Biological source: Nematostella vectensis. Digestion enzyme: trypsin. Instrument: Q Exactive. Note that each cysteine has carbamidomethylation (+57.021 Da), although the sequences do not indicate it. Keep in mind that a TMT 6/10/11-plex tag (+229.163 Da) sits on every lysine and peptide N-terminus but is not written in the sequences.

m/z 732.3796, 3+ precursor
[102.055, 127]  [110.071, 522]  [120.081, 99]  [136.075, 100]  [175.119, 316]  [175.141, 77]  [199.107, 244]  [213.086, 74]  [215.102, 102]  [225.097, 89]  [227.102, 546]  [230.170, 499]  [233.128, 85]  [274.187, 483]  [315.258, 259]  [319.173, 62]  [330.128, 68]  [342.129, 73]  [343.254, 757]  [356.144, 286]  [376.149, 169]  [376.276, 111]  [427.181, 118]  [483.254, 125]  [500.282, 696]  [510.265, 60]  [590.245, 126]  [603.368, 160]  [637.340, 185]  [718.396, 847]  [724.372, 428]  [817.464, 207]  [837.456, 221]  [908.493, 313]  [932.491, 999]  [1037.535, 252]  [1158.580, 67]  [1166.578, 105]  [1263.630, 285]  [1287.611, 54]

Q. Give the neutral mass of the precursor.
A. In daltons, 2194.117, from (m/z − 1.00728) × 3.

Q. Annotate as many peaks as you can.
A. 175.119 = y1 +R | 274.187 = y2 +V | 500.282 = y4 +PE | 637.340 = y5 +H | 319.173 = y5++ | 724.372 = y6 +S | 837.456 = y7 +L | 908.493 = y8 +A | 1037.535 = y9 +Q(+0.98) | 1166.578 = y10 +E | 1263.630 = y11 +P | 343.254 = b1 +L | 603.368 = b3 +PY | 718.396 = b4 +D | 817.464 = b5 +V | 932.491 = b6 +D | 1158.580 = b8 +PE | 483.254 = y4-NH3 | 510.265 = y9-H2O++ | 315.258 = a1 | 199.107 = int PE-CO | 213.086 = int DP | 215.102 = int DV | 225.097 = int SH | 227.102 = int PE | 330.128 = int DVD | 342.129 = int DPE | 356.144 = int PEQ(+0.98) | 376.149 = int PYD | 427.181 = int DVDP | 590.245 = int PYDVD | 102.055 = imm. E | 110.071 = imm. H | 136.075 = imm. Y | 230.170 = whole tag

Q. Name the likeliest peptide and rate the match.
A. LPYDVDPEQ(+0.98)ALSHPEVR, 99%

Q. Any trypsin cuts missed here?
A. The peptide contains none.

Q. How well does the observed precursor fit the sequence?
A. The calculated m/z is 732.3776, so the error is +2.8 ppm.

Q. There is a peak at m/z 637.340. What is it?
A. The m/z 637.340 peak is y5, meaning the last 5 residues (HPEVR), charge 1+.

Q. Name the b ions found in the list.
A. b1, b3, b4, b5, b6 and b8.